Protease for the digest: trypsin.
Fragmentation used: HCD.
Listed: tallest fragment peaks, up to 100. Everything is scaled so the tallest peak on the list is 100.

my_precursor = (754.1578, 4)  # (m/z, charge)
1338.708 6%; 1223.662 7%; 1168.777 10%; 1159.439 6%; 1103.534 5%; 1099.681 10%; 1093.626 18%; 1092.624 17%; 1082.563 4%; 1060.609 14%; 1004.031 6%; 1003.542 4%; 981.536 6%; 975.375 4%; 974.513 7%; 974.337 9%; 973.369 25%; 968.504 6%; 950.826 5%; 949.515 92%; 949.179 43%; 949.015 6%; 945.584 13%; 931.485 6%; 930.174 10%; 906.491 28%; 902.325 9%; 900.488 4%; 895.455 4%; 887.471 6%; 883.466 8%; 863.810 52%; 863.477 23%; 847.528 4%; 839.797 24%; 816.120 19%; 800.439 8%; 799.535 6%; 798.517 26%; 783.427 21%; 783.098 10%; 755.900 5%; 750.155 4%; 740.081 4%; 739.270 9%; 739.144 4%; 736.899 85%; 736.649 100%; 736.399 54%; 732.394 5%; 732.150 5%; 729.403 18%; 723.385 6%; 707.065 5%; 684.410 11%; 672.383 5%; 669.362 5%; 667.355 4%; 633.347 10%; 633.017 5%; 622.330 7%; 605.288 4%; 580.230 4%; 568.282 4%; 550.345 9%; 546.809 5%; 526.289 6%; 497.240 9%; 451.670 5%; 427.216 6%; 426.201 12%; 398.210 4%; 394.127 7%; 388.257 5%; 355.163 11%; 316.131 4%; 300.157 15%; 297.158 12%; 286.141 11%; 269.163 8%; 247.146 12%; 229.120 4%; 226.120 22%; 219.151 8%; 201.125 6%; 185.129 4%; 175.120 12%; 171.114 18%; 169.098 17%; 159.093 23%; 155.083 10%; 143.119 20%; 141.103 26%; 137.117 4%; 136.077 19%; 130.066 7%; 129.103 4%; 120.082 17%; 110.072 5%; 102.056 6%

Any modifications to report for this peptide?
Yes, this peptide has carbamidomethylation on C17.

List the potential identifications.
APGAEAAVEVLAAVGPC(cam)LRPREDGPLLER
Conf.: firm

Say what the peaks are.
175.12,y1
684.41,y6
1003.54,y18 2+
707.07,y19 3+
740.08,y20 3+
783.10,y21 3+
816.12,y22 3+
839.80,y23 3+
863.48,y24 3+
906.49,y25 3+
930.17,y26 3+
949.18,y27 3+
981.54,y28 3+
736.40,y28 4+
169.10,b2
226.12,b3
297.16,b4
426.20,b5
497.24,b6
568.28,b7
895.46,b10
141.10,a2
269.16,a4
300.16,internal-AVE
355.16,internal-PGAE
102.06,Imm-E
736.65,y28 4+ isotope
736.90,y28 4+ 2nd isotope
783.43,y21 3+ isotope
863.81,y24 3+ isotope
949.52,y27 3+ isotope